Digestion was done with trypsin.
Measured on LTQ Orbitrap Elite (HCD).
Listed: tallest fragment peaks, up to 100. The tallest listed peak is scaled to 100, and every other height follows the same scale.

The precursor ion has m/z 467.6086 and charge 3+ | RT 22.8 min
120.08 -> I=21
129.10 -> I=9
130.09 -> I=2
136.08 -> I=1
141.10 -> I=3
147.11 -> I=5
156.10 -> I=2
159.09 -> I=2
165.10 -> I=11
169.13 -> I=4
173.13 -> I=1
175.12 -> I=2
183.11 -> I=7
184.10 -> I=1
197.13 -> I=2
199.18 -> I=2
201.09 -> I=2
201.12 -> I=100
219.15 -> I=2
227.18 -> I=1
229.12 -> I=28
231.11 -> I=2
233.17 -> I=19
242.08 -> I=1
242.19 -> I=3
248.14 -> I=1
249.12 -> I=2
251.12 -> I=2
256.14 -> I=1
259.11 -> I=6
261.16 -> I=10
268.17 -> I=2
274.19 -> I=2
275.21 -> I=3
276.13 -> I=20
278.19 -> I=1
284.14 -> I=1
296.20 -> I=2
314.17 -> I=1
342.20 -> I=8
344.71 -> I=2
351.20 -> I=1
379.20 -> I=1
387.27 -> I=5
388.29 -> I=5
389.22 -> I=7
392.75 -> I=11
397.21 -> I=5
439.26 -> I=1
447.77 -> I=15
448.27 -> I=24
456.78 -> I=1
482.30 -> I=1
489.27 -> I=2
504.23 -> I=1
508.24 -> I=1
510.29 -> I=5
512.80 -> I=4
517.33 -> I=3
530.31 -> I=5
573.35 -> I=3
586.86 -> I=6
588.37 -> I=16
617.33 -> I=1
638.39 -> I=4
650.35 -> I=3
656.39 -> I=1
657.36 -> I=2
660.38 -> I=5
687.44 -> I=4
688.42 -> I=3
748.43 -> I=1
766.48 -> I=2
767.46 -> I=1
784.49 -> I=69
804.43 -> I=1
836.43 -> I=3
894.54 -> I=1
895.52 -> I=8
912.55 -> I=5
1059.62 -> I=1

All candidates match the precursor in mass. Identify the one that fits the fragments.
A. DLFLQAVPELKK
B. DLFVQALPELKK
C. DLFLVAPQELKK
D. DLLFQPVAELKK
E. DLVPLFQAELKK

Answer: D
The b and y ions that match come to 12 for A, 6 for B, 9 for C, 17 for D and 7 for E.

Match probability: 99%
Peak assignments:
147.11	y1
275.21	y2
388.29	y3
517.33	y4
588.37	y5
687.44	y6
784.49	y7
392.75	y7++
912.55	y8
456.78	y8++
1059.62	y9
530.31	y9++
586.86	y10++
229.12	b2
342.20	b3
489.27	b4
617.33	b5
129.10	y1-H2O
130.09	y1-NH3
766.48	y7-H2O
767.46	y7-NH3
894.54	y8-H2O
895.52	y8-NH3
447.77	y8-H2O++
448.27	y8-NH3++
201.12	a2
169.13	int. PV-CO
197.13	int. PV
199.18	int. LL-CO
201.09	int. AE
227.18	int. LL
233.17	int. LF-CO
242.19	int. LK
248.14	int. FQ-CO
261.16	int. LF
268.17	int. PVA
276.13	int. FQ
314.17	int. AEL
389.22	int. LFQ
397.21	int. PVAE
510.29	int. PVAEL
638.39	int. PVAELK
120.08	immonium F